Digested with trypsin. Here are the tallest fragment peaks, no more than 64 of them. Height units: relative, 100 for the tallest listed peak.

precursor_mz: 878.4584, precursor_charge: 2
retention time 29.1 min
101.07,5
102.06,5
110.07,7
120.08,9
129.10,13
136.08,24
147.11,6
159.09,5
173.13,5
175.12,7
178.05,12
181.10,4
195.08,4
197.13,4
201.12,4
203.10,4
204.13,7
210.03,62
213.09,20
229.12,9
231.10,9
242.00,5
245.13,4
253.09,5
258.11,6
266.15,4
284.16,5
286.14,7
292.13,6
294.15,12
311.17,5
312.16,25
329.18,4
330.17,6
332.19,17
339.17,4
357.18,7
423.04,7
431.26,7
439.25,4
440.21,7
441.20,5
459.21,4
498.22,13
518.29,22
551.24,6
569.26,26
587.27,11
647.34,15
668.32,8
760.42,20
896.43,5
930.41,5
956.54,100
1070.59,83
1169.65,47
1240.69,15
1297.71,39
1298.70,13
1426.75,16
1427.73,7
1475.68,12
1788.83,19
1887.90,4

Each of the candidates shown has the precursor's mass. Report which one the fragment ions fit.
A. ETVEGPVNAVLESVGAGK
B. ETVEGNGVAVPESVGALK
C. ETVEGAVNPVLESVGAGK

Result: C, ETVEGAVNPVLESVGAGK. Matched b and y ions by option: 13 for A, 7 for B and 17 for C.

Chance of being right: 99%
Peak identities:
956.54,y10
1070.59,y11
1169.65,y12
1297.71,y14
569.26,b6-18
312.16,b3-18
518.29,y6
760.42,y8
213.09,b2-18
332.19,y4
1426.75,y15
1240.69,y13
647.34,y7
498.22,b5-18
129.10,y1-18
587.27,b6
229.12,int. VE
231.10,b2
668.32,b7-18
357.18,int. VEGA
286.14,int. VEG
204.13,y2
431.26,y5
147.11,y1
258.11,int. EGA
330.17,b3
441.20,b4-18
102.06,a1
311.17,int. VNP
173.13,int. TV-28
439.25,int. PVLE
459.21,b4
201.12,int. TV
197.13,int. PV
203.10,a2